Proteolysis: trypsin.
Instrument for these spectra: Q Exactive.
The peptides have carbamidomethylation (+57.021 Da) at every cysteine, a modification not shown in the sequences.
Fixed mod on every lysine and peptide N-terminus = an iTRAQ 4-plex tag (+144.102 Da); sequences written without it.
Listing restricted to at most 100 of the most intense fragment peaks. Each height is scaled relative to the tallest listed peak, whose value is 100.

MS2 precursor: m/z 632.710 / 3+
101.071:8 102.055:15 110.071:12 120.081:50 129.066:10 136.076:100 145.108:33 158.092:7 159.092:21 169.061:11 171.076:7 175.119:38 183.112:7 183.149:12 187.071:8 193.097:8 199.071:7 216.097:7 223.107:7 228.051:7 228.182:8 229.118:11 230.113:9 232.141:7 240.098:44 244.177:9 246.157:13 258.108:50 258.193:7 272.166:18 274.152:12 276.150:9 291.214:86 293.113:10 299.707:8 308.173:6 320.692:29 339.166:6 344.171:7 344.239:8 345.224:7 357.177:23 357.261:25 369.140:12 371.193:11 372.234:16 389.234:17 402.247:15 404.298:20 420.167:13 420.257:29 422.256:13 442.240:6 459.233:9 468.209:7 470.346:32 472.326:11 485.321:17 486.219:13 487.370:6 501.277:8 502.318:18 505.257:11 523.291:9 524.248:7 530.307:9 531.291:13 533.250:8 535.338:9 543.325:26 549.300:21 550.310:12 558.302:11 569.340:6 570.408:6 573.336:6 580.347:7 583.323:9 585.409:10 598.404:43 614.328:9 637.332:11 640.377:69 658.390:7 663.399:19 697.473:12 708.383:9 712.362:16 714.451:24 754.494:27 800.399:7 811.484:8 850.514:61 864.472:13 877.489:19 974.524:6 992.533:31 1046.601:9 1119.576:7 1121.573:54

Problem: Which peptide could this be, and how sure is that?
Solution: VLIQVGYEPLPPTIGR
Assignment confidence: 0.99

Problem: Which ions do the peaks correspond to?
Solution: 175.119 y_1 | 232.141 y_2 | 345.224 y_3 | 543.325 y_5 | 272.166 y_5++ | 640.377 y_6 | 320.692 y_6++ | 850.514 y_8 | 244.177 b_1 | 357.261 b_2 | 470.346 b_3 | 598.404 b_4 | 697.473 b_5 | 754.494 b_6 | 1046.601 b_8 | 158.092 y_1-NH3 | 570.408 a_4 | 101.071 imm. Q | 102.055 imm. E | 136.076 imm. Y | 145.108 intact tag

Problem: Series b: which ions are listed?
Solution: b1, b2, b3, b4, b5, b6 and b8.

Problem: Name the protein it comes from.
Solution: Mitochondrial carrier homolog 2 (Mtch2, Q791V5), residues 26 to 41.